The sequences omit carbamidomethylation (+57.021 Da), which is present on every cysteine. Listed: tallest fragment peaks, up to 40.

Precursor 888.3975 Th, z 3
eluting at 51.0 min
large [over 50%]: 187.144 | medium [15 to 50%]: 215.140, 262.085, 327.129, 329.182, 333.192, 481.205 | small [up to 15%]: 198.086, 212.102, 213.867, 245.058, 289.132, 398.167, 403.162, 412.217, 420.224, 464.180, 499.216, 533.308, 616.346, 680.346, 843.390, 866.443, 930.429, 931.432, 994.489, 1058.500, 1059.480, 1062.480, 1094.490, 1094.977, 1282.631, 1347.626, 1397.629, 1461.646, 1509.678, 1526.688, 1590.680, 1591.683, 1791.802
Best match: TINM[Oxidation]PNDATVEDCKQSYM[Oxidation]LSWK (99%)
PTMs: oxidation on M4 and oxidation on M18
Monoisotopic mass: 2662.1713 Da
Precursor mass error: -0.2 ppm
Intensity explained: 81%
Bond coverage: 13 of 21
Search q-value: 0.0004
Precursor neutral mass: 2662.171 Da
Fragment matches: 333.192 -> y2 | 420.224 -> y3 | 533.308 -> y4 | 680.346 -> y5 | 843.390 -> y6 | 930.429 -> y7 | 1058.500 -> y8 | 1461.646 -> y11 | 1590.680 -> y12 | 931.432 -> y15²⁺ | 1094.490 -> y18²⁺ | 215.140 -> b2 | 329.182 -> b3 | 616.346 -> y5-CH4SO | 866.443 -> y7-CH4SO | 1282.631 -> y10-CH4SO | 1526.688 -> y12-CH4SO | 412.217 -> b4-CH4SO | 187.144 -> a2 | 212.102 -> internal PN | 262.085 -> internal NM[Oxidation] | 289.132 -> internal CK | 327.129 -> internal PND | 398.167 -> internal PNDA | 499.216 -> internal PNDAT | 1591.683 -> y12 isotope

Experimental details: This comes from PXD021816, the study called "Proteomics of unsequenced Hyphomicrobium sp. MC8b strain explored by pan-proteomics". Organism of origin: Hyphomicrobium sp. MC8b. The protease here was trypsin. Instrument = Q Exactive HF.